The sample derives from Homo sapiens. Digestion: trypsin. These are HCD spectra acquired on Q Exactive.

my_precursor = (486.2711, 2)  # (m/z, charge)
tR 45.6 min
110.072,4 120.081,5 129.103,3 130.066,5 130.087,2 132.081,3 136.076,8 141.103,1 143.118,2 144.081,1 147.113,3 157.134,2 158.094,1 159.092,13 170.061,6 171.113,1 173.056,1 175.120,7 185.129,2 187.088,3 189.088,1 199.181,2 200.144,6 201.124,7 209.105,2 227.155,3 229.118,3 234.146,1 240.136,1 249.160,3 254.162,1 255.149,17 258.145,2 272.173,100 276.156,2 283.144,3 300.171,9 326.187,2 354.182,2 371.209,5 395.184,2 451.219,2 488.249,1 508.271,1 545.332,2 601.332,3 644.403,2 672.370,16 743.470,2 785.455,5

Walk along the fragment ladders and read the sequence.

Precursor neutral mass is 970.528 Da (m/z 486.2711, charge state 2+).

y ions: C-terminus first, starting mass water plus a proton (19.018):
y1 175.120: +156.102 = R
y2 272.173: +97.053 = P
y4 488.249: +216.076 = perhaps D + T, or E + S (order unknown)
y5 601.332: +113.083 = L/I
y6 672.370: +71.038 = A
y7 785.455: +113.085 = L/I
Interval from the last y ion to the full peptide (MH+): 186.08 = W

The b ions, taken from the N-terminus, build up from a proton (1.007):
b2 300.171: +299.164 = perhaps L/I + W (order unknown)
b3 371.209: +71.038 = A

What the steps support is WLAL<gap 216.076>PR; they leave the rest open. L = Leu or Ile.

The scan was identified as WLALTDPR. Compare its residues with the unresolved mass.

TD accounts for the 216.076 gap (calc. 216.075).
The whole peptide comes to 970.524 Da, against 970.528 measured.

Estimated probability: 0.99
Assignments: 175.12 [y1], 272.17 [y2], 488.25 [y4], 601.33 [y5], 672.37 [y6], 785.46 [y7], 300.17 [b2], 371.21 [b3], 158.09 [y1-NH3], 254.16 [y2-H2O], 255.15 [y2-NH3], 157.13 [int LA-CO], 185.13 [int LA], 159.09 [imm. W]